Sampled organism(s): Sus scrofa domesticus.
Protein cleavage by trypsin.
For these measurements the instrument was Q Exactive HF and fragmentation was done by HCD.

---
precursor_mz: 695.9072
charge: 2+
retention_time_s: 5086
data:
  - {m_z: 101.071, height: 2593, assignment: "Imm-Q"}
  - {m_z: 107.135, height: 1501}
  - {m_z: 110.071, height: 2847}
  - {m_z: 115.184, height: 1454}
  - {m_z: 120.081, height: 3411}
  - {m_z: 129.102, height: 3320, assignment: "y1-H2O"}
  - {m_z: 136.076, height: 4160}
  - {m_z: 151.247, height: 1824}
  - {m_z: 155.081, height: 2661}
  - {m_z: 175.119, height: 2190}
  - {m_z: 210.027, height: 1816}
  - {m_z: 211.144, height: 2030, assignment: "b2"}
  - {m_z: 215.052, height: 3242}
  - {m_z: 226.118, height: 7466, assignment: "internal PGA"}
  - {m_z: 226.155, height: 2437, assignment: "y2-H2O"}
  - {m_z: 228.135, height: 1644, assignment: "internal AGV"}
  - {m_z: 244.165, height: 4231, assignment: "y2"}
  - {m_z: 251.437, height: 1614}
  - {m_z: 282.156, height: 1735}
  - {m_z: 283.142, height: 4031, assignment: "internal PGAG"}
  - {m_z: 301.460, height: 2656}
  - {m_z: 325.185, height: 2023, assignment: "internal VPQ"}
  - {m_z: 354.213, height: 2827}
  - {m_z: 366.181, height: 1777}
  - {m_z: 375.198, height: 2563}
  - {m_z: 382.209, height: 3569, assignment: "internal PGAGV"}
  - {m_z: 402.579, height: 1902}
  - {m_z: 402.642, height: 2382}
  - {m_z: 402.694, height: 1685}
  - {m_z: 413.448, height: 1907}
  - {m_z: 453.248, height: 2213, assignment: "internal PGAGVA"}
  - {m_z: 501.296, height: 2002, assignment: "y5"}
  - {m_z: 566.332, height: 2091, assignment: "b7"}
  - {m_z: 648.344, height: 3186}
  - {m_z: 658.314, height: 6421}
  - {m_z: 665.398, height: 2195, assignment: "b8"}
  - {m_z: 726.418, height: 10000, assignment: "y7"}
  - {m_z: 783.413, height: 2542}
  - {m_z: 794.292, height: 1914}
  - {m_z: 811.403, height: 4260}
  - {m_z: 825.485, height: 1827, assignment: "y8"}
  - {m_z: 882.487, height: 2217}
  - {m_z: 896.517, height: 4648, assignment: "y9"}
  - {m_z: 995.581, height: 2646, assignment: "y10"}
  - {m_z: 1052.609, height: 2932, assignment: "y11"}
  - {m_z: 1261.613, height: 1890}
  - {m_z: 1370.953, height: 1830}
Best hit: LPGAGVAVPQVSAPK (99%)
Modified residues: none | Elemental formula: C63H107N17O18 | Theoretical neutral mass: 1389.7980 Da | Mass error: +1.3 ppm | Matched intensity: 48% | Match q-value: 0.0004 | Precursor neutral mass: 1389.800 Da | Residues whose order the peaks leave open: L1-P2, G3-A4, P9-Q10, V11-A13, P14-K15